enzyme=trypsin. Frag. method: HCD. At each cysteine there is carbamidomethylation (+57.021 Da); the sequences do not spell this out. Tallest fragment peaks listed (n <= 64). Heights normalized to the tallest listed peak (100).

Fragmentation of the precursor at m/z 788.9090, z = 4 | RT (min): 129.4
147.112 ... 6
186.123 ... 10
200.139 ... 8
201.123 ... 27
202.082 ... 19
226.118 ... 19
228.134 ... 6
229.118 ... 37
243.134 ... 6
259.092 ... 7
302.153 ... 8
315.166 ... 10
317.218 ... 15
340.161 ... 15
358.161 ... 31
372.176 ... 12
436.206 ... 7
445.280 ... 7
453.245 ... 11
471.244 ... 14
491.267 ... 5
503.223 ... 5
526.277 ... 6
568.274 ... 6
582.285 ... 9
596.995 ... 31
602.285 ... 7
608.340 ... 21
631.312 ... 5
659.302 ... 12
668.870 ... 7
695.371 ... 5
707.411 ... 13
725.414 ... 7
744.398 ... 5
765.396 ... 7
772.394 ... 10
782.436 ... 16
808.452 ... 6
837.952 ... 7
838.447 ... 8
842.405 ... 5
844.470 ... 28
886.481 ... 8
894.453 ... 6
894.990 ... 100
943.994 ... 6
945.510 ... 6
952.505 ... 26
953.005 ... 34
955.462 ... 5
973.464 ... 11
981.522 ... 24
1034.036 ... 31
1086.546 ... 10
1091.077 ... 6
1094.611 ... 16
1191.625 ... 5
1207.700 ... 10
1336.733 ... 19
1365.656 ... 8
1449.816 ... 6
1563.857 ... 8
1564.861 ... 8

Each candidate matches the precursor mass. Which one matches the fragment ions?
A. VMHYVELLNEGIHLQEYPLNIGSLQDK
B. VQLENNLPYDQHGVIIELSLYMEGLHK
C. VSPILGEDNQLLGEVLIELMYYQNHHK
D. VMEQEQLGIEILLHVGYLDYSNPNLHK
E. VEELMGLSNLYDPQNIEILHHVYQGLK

E, sequence VEELMGLSNLYDPQNIEILHHVYQGLK. b and y ions matched in the spectrum: 1 for A, 2 for B, 2 for C, 3 for D and 29 for E.

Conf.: confident, 99%
Peak identities:
- 894.990: y15²⁺
- 229.118: b2
- 953.005: y16²⁺ 13C
- 1034.036: y17²⁺
- 358.161: b3
- 596.995: y15³⁺
- 844.470: y7
- 201.123: a2
- 952.505: y16²⁺
- 981.522: y8
- 608.340: y5
- 1336.733: y11
- 226.118: PQ internal
- 202.082: SN internal
- 782.436: y13²⁺
- 1094.611: y9
- 340.161: PQN internal
- 317.218: y3
- 471.244: b4
- 707.411: y6
- 659.302: b6
- 372.176: EEL internal
- 973.464: b9
- 453.245: PQNI internal
- 315.166: LSN internal
- 1086.546: b10
- 772.394: b7
- 1207.700: y10
- 582.285: PQNIE internal
- 1564.861: y13 13C
- 200.139: NL-CO internal
- 838.447: y14-NH3²⁺ 13C
- 302.153: LMG internal
- 886.481: y15-NH3²⁺
- 1563.857: y13
- 259.092: EE internal
- 602.285: b5
- 765.396: y19³⁺
- 445.280: y4
- 837.952: y14-NH3²⁺
- 725.414: y12²⁺
- 668.870: y11²⁺
- 228.134: NL internal
- 1449.816: y12
- 943.994: y16-NH3²⁺
- 147.112: y1
- 243.134: EL internal
- 955.462: b9-H2O
- 631.312: a6
- 491.267: y8²⁺
- 744.398: a7
- 695.371: PQNIEI internal